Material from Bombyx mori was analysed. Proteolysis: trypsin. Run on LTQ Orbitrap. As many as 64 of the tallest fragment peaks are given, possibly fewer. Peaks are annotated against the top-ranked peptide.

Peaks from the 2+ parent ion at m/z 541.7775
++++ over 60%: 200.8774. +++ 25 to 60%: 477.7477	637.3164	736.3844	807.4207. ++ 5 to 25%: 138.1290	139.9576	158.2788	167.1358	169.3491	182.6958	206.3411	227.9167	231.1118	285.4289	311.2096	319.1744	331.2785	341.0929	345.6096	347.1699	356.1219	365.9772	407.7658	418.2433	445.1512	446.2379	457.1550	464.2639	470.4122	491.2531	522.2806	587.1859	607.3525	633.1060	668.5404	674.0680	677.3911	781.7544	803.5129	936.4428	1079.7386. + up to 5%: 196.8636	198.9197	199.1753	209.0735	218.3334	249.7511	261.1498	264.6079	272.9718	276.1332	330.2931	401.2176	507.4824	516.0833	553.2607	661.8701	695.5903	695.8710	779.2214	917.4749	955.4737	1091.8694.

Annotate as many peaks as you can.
{"b3": 276.1332, "a4": 319.1744, "b4": 347.1699, "a5": 418.2433, "b5": 446.2379, "y8^2": 477.7477, "y5": 637.3164, "y6": 736.3844, "y7": 807.4207, "b9": 936.4428}

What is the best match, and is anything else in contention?
* AGFAVDEFVK	high, 99%

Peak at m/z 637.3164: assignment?
At m/z 637.3164: y5, corresponding to the last 5 residues (DEFVK), charge 1+.